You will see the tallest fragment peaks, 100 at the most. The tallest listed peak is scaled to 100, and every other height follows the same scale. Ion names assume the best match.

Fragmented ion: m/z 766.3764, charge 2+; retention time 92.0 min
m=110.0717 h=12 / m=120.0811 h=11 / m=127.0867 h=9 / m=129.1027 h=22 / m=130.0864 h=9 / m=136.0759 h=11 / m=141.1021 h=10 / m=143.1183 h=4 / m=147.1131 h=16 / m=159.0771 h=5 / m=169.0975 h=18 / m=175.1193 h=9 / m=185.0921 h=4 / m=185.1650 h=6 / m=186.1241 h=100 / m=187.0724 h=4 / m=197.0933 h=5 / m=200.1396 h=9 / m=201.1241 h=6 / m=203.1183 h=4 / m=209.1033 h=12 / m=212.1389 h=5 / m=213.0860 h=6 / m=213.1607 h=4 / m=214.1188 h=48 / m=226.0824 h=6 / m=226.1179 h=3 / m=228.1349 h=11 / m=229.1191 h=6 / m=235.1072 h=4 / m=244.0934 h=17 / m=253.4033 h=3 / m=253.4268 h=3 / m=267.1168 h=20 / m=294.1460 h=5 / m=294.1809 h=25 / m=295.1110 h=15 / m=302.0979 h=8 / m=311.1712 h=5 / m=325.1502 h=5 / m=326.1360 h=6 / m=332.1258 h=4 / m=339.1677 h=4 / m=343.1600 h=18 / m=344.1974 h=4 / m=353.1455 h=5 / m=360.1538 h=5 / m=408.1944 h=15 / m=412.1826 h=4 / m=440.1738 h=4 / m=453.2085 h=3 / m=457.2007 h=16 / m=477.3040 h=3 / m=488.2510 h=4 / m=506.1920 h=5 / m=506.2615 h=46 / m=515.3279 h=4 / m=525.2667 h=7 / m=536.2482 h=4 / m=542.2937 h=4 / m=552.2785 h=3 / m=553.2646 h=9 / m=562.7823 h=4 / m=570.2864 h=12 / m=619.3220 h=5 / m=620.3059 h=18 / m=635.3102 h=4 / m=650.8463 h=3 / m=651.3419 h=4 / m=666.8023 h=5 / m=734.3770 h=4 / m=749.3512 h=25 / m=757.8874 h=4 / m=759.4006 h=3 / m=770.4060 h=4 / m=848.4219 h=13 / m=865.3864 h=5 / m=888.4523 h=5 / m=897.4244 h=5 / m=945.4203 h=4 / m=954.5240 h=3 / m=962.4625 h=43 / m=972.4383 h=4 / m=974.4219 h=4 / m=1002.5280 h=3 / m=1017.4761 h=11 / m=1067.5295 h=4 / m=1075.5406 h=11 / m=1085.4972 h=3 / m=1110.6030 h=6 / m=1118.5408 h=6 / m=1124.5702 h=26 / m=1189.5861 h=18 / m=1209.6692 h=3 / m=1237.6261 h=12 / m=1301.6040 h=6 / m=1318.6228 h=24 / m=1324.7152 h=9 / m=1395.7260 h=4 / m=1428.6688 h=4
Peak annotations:
* 147.1131 = y1
* 294.1809 = y2
* 506.2615 = y4
* 620.3059 = y5
* 749.3512 = y6
* 848.4219 = y7
* 962.4625 = y8
* 1075.5406 = y9
* 1189.5861 = y10
* 1318.6228 = y11
* 214.1188 = b2
* 343.1600 = b3
* 457.2007 = b4
* 570.2864 = b5
* 129.1027 = y1-H2O
* 130.0864 = y1-NH3
* 488.2510 = y4-H2O
* 945.4203 = y8-NH3
* 1301.6040 = y11-NH3
* 197.0933 = b2-NH3
* 325.1502 = b3-H2O
* 326.1360 = b3-NH3
* 440.1738 = b4-NH3
* 552.2785 = b5-H2O
* 553.2646 = b5-NH3
* 186.1241 = a2
* 542.2937 = a5
* 185.0921 = internal PD-CO
* 200.1396 = internal NI-CO
* 201.1241 = internal VE-CO
* 213.0860 = internal PD
* 226.0824 = internal EN-H2O
* 228.1349 = internal NI
* 229.1191 = internal VE
* 244.0934 = internal EN
* 360.1538 = internal PDF
* 120.0811 = imm F
Possible identities: {"NVENINVENPDFK": 0.99}
Molecular formula: C66H102N18O24 | Calculated monoisotopic mass: 1530.7314 Da | Source protein: NAD-dependent protein deacetylase sirtuin-1 (Sirt1, Q923E4) | Organism: Mus musculus | Neutral mass: 1530.738 Da | Residues whose order the peaks leave open: N1-V2, P10-D11

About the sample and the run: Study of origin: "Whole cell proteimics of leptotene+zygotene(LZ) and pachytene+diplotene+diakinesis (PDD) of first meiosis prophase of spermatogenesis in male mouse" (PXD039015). organism=Mus musculus. Protease: trypsin. Spectra were recorded on Q Exactive Plus using HCD fragmentation.